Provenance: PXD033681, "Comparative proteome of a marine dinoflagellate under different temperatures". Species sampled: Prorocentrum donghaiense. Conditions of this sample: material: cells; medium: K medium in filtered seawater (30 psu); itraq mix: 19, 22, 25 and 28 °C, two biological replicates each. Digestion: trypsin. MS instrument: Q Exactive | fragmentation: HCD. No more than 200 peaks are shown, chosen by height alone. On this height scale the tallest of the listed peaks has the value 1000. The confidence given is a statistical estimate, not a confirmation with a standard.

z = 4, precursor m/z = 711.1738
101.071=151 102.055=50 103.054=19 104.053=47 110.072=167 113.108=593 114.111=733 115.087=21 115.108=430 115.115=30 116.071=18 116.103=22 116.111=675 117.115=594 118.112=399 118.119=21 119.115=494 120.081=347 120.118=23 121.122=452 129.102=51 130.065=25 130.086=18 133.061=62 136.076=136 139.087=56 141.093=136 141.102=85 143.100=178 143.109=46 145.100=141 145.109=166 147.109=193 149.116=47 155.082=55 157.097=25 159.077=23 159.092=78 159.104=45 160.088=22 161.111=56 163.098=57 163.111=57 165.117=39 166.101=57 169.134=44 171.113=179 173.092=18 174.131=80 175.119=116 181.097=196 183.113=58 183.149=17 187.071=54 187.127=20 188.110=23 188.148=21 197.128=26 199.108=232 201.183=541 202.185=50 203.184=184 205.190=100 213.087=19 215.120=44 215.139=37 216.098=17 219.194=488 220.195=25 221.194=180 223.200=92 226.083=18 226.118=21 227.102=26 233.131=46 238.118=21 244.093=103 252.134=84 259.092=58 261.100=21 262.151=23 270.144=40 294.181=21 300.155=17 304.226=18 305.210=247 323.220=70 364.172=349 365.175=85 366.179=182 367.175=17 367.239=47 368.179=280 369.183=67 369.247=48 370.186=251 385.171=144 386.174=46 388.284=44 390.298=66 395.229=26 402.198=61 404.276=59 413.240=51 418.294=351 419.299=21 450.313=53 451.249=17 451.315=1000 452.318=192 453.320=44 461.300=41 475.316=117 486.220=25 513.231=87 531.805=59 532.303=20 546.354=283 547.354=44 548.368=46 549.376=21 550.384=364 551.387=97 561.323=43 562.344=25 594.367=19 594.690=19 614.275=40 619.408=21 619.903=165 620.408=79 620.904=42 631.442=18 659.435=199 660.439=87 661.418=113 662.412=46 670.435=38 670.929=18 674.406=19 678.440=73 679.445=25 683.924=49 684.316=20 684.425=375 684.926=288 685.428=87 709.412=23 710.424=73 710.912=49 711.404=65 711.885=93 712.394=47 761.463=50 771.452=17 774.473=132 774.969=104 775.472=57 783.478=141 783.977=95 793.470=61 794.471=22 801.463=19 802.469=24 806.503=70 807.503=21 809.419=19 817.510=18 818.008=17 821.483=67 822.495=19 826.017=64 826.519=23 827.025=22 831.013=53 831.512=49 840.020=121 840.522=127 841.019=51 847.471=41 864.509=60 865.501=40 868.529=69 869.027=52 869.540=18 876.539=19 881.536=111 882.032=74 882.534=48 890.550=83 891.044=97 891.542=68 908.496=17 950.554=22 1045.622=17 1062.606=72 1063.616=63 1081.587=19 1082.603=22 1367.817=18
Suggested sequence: (itraq8)-LGAIFK(itraq8)EPTITPTADQVK(itraq8) (prob. 0.99)
Mods: an iTRAQ 8-plex tag on the N-terminus, an iTRAQ 8-plex tag on K6 and an iTRAQ 8-plex tag on K18 | Molecular formula: C109[13C]21H217N30[15N]3O36 | Theoretical neutral mass: 2840.6780 Da | Precursor error: -4.2 ppm | Bonds covered: 15 of 17 | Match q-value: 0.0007 | From protein: Uncharacterized protein (PCOR1329_LOCUS39480, A0ABN9TJC8) | Residues: 71-88 | Stretches of unproven order: P8-T9, P12-T13
What each peak is: y1 451.315 | y2 550.384 | y3 678.440 | y4 793.470 | y5 864.509 | y7 1062.606 | y7²⁺ 531.805 | b1 418.294 | b2 475.316 | b3 546.354 | b4 659.435 | b5 806.503 | b6²⁺ 619.903 | b7²⁺ 684.425 | b9²⁺ 783.478 | b10²⁺ 840.020 | b11²⁺ 890.550 | y3-NH3 661.418 | y5-NH3 847.471 | b9-H2O²⁺ 774.473 | b10-H2O²⁺ 831.013 | b11-H2O²⁺ 881.536 | a1 390.298 | a4 631.442 | int PTA-H2O 252.134 | int PTA 270.144 | int TPT 300.155 | int PTAD 385.171 | int PTIT 413.240 | int PTADQ 513.231 | int FK(itraq8)E 709.412 | int IFK(itraq8)E 822.495 | imm(Q) 101.071 | imm(E) 102.055 | cleaved tag 305.210 | tag reporter 113.108 | tag reporter 114.111 | tag reporter 115.108 | tag reporter 115.115 | tag reporter 116.103 | tag reporter 116.111 | tag reporter 117.115 | tag reporter 118.112 | tag reporter 118.119 | tag reporter 119.115 | tag reporter 120.118 | tag reporter 121.122 | int PTAD M+1 386.174 | b1 M+1 419.299 | y1 M+1 452.318 | y1 M+2 453.320 | y7²⁺ M+1 532.303 | b3 M+1 547.354 | y2 M+1 551.387 | b6²⁺ M+1 620.408 | b6²⁺ M+2 620.904 | b4 M+1 660.439 | y3 M+1 679.445 | b7²⁺ M+1 684.926 | b7²⁺ M+2 685.428 | b9-H2O²⁺ M+1 774.969 | b9-H2O²⁺ M+2 775.472 | b9²⁺ M+1 783.977 | y4 M+1 794.471 | b5 M+1 807.503 | b10-H2O²⁺ M+1 831.512 | b10²⁺ M+1 840.522 | b10²⁺ M+2 841.019 | b11-H2O²⁺ M+1 882.032 | b11-H2O²⁺ M+2 882.534 | b11²⁺ M+1 891.044 | b11²⁺ M+2 891.542 | y7 M+1 1063.616